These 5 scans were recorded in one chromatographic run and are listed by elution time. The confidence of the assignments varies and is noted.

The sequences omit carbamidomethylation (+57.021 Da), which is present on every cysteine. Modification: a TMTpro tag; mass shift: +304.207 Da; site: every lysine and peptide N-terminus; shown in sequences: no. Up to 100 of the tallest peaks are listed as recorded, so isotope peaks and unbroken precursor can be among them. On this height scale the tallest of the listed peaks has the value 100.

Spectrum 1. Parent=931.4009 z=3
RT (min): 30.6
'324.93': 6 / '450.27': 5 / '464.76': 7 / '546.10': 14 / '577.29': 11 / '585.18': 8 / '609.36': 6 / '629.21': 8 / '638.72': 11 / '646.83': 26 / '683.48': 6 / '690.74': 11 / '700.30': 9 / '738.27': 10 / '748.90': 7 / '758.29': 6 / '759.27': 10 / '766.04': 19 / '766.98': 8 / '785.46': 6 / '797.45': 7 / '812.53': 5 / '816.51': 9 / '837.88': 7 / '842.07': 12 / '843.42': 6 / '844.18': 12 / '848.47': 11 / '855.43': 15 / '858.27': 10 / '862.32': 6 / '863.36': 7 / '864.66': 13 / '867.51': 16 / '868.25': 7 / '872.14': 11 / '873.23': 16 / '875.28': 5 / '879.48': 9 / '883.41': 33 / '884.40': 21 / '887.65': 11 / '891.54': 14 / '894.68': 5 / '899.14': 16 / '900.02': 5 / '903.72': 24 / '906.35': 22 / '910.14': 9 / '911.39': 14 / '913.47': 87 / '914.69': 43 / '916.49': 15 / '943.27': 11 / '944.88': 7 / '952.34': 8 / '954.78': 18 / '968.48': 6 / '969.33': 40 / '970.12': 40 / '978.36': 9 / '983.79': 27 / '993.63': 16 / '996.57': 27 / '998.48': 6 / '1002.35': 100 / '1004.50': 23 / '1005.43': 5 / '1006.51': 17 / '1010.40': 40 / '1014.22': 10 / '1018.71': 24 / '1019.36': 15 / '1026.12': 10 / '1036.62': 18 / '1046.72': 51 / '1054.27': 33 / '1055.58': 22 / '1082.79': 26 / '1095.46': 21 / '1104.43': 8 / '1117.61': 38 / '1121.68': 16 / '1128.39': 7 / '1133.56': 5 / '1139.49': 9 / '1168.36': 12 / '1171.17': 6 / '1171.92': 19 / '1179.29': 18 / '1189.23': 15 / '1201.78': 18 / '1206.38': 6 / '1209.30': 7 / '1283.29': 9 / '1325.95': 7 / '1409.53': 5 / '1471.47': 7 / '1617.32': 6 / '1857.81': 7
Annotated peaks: no assignments
Leading candidate: no confident match

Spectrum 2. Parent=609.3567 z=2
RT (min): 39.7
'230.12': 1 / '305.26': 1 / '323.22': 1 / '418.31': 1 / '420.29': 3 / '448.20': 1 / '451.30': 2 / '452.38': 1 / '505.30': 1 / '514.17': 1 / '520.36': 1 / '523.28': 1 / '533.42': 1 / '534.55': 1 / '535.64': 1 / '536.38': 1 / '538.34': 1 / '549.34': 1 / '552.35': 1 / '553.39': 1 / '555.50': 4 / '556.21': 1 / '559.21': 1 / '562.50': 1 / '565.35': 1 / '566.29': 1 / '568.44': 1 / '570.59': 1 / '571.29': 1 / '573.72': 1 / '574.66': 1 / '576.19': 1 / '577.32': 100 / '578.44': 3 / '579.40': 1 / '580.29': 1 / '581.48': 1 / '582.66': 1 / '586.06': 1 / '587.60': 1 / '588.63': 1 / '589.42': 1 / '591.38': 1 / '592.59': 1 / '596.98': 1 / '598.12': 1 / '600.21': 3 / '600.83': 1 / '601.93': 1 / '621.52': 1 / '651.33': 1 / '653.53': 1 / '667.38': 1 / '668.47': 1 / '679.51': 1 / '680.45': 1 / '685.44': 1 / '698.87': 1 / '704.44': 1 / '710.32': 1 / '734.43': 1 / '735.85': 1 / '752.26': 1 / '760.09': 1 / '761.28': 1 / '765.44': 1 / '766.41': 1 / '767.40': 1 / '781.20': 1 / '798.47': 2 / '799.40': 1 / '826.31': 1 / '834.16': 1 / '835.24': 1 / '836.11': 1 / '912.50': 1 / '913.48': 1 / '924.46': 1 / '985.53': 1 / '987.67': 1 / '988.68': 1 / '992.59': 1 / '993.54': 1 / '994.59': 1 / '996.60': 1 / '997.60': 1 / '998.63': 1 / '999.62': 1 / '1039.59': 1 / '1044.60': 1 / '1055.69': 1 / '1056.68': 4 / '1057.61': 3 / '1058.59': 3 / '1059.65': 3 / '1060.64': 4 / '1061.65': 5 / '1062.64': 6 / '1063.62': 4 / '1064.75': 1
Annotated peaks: no assignments
Leading candidate: no confident match

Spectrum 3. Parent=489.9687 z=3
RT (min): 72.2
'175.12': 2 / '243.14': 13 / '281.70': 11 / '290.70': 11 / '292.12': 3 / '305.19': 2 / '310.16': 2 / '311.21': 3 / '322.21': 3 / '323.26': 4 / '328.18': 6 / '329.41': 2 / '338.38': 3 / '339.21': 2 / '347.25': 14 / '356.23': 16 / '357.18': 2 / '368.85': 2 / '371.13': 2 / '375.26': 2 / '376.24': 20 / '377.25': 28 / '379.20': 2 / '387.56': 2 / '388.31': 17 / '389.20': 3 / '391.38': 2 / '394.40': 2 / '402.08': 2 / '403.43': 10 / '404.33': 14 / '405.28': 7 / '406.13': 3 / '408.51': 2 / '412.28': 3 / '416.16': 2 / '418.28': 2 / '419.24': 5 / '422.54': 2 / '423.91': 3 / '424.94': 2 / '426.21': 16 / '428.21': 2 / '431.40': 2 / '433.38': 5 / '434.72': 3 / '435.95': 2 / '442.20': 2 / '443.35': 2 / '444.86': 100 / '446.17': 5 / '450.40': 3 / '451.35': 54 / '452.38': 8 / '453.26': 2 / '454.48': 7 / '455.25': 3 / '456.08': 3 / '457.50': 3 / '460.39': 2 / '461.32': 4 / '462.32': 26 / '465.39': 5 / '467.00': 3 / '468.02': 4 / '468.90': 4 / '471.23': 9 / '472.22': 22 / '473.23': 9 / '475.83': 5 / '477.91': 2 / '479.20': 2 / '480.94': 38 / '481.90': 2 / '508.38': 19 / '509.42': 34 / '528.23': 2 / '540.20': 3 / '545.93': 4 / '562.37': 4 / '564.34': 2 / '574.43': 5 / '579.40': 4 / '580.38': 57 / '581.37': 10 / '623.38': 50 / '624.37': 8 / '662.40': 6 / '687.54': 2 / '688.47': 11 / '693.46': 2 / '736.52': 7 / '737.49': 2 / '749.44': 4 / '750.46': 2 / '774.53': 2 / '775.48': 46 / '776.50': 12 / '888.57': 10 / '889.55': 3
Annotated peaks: no assignments
Leading candidate: unknown

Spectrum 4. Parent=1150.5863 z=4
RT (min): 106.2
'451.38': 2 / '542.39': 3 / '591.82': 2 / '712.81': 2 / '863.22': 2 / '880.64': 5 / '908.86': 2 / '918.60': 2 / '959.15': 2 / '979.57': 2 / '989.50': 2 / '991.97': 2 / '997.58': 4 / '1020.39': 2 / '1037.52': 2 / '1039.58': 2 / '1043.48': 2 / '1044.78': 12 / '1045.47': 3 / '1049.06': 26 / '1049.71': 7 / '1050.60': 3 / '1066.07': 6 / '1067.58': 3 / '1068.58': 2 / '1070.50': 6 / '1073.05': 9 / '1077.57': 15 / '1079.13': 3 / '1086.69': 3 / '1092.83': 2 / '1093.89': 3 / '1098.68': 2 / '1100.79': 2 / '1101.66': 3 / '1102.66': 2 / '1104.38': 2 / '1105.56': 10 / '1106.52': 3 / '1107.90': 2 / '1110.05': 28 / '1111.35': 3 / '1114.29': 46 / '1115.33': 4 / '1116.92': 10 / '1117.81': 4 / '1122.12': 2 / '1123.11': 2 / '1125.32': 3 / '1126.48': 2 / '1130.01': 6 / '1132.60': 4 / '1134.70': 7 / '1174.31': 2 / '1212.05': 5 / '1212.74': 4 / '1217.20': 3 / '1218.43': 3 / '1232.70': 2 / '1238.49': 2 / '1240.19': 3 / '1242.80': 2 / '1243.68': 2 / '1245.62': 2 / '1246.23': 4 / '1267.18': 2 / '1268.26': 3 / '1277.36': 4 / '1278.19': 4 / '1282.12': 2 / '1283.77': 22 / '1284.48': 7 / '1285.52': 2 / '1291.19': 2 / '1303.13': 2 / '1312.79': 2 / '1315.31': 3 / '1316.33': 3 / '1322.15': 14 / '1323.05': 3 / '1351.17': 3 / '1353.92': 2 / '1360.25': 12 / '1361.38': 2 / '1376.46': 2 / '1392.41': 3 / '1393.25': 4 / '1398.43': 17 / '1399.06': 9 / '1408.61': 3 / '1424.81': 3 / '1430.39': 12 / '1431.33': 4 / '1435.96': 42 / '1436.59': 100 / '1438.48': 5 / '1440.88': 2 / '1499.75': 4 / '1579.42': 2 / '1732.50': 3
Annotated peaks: no assignments
Leading candidate: unknown

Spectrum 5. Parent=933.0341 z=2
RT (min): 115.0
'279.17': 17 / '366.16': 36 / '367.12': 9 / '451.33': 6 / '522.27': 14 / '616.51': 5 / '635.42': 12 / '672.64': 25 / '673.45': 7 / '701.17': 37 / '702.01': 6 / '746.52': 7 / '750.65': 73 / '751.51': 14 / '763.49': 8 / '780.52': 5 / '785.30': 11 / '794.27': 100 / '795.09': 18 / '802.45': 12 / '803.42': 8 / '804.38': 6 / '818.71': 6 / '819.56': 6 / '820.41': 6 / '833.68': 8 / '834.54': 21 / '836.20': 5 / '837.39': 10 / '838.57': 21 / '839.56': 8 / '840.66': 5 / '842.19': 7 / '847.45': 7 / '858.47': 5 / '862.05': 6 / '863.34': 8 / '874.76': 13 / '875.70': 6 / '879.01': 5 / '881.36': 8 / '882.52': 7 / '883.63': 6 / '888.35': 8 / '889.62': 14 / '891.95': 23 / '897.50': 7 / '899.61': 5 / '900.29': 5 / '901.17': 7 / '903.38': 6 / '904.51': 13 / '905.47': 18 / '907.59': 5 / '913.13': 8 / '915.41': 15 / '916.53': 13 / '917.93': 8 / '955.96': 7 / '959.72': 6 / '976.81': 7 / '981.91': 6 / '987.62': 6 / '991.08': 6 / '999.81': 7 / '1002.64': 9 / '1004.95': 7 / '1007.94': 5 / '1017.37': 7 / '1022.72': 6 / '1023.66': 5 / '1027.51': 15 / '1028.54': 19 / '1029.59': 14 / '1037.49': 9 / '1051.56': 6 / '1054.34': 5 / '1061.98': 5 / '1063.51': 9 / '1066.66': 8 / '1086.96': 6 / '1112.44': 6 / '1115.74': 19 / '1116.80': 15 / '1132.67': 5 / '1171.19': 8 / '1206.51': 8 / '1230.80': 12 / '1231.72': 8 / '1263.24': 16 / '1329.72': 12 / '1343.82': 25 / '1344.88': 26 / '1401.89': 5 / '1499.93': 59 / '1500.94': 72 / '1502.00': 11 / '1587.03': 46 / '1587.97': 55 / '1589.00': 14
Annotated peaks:
y1 +K	451.33
y2 +A	522.27
y3 +L	635.42
y4 +D	750.65
y5 +S	837.39
b5	1028.54
b6 +S	1115.74
b7 +D	1230.80
b8 +L	1343.82
b8++	672.64
y5-H2O	819.56
y4 13C	751.51
b5 13C	1029.59
b6 13C	1116.80
b7 13C	1231.72
b8 13C	1344.88
Leading candidate: AYRWFSDLAK [55%]; other [45%]

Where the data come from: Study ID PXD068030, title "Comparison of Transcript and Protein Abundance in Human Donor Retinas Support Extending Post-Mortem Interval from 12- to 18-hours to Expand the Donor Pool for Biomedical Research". The sample was taken from Homo sapiens. The study tested whether extending the post-mortem interval from 12 to 18 hours changes transcript and protein abundance in human donor retinas. Paired eyes from 7 donors were used: the right eye retina was preserved at 12 hours and the left eye at 18 hours. Proteins were measured by TMTpro 16-plex quantitative proteomics, with all samples in one multiplex split into high-pH fractions. Conditions of this sample: material: retina (macular punch inferior to fovea); mixed in multiplex: post-mortem interval 12 h and 18 h, 7 donors; fraction: high pH fraction 29% acetonitrile. The proteins had been digested by trypsin. Measured on Orbitrap Eclipse (CID). Expect fragment mass errors of up to 0.5 m/z.